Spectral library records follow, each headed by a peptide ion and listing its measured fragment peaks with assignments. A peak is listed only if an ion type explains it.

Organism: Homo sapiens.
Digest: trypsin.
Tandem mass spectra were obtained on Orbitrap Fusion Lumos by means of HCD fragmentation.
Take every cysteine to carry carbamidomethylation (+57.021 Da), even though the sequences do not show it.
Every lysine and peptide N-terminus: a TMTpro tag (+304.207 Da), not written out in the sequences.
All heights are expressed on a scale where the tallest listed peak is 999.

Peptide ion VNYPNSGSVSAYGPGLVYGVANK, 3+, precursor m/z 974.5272
136.075	133	Y immonium
155.081	110	int GP
212.102	156	int PN
268.165	159	int PGL
305.214	89	whole tag
320.160	54	int VYG
325.186	60	int GPGL
367.233	99	int PGLV
375.165	54	int NYP
404.282	157	b1
451.319	291	y1
518.325	244	b2
565.363	464	y2
587.318	70	int PGLVYG
636.399	679	y3
653.394	161	a3
661.393	48	y10++
661.894	62	y10++ isotope
681.389	999	b3
735.469	153	y4
792.490	599	y5
892.485	176	b5
938.527	53	y6-NH3
955.553	714	y6
979.517	135	b6
1036.538	121	b7
1054.621	284	y7
1105.559	165	b8-H2O
1123.570	164	b8
1194.643	53	a9
1204.626	88	b9-H2O
1222.639	216	b9
1291.661	56	b10-H2O
1309.672	135	b10
1321.780	142	y10
1362.697	78	b11-H2O
1378.802	117	y11
1380.708	191	b11
1543.772	164	b12
1600.792	105	b13
1601.797	113	b13 isotope
Assignment confidence: confident, 99%